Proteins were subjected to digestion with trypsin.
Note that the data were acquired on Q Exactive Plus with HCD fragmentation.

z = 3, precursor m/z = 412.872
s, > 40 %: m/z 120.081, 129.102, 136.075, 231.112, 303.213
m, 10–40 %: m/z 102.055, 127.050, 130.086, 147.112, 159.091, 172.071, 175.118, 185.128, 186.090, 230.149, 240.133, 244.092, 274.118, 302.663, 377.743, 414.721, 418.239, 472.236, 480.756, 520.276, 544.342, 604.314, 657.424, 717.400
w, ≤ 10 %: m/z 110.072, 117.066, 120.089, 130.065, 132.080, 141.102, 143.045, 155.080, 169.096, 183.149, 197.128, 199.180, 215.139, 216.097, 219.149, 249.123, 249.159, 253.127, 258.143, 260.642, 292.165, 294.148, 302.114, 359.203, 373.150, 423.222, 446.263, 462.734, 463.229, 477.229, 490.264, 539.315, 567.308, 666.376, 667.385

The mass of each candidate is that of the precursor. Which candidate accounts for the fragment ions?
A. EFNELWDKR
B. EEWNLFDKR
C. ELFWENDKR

Final answer: A, EFNELWDKR. b and y ions that find a matching peak: 7 for A, 3 for B and 3 for C.

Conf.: confident, 99%
Marked peaks: imm. F (120.08), y_2 (303.21), y_1 (175.12), y_4 (604.31), imm. W (159.09), y_6-H2O++ (414.72), y_5 (717.40), a_1 (102.06), y_3 (418.24), y_4++ (302.66), y_7-NH3++ (472.24), y_5++ (359.20), b_3-H2O (373.15), y_4-NH3++ (294.15), a_2 (249.12)